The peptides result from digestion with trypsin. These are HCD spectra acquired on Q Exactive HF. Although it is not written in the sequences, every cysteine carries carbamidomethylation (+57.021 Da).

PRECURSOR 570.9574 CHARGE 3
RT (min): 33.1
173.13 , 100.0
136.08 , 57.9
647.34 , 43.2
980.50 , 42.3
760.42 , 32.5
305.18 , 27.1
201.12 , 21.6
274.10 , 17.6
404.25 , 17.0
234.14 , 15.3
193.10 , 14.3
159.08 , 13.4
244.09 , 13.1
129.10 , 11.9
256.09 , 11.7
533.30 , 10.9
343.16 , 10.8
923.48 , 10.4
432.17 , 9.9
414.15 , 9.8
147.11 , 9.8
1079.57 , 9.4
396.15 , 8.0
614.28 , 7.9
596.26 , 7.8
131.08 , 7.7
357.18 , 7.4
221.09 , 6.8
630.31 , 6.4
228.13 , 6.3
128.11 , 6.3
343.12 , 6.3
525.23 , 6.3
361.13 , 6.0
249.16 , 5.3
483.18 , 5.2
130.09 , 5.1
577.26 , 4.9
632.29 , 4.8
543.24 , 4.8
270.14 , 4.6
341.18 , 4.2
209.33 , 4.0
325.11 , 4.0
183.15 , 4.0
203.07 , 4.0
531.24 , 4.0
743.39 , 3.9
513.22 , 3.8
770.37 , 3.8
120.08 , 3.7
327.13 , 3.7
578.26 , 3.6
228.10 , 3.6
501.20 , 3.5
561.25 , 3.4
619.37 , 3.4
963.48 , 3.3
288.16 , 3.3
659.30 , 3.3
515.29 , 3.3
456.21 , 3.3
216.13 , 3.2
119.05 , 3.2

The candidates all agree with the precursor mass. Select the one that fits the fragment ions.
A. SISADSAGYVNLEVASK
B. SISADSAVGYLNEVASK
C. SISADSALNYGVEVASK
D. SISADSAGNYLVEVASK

(B)
Matched b and y ion counts: 11 for A, 14 for B, 10 for C and 10 for D.

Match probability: 0.99
Interpreted peaks:
y1 +K 147.11
y2 +S 234.14
y3 +A 305.18
y4 +V 404.25
y5 +E 533.30
y6 +N 647.34
y7 +L 760.42
y8 +Y 923.48
y9 +G 980.50
y10 +V 1079.57
b2 +SI 201.12
b3 +S 288.16
b6 +ADS 561.25
b7 +A 632.29
y1-H2O 129.10
y1-NH3 130.09
y2-H2O 216.13
y5-H2O 515.29
y6-NH3 630.31
y7-NH3 743.39
y9-NH3 963.48
b3-H2O 270.14
b4-H2O 341.18
b5-H2O 456.21
b6-H2O 543.24
b7-H2O 614.28
b9-H2O 770.37
a2 173.13
int. SA-CO 131.08
int. SA 159.08
int. GY-CO 193.10
int. DS 203.07
int. GY 221.09
int. LN 228.13
int. NE 244.09
int. SAD-H2O 256.09
int. SAD 274.10
int. NEV 343.16
int. LNE 357.18
int. SADS 361.13
Imm-Y 136.08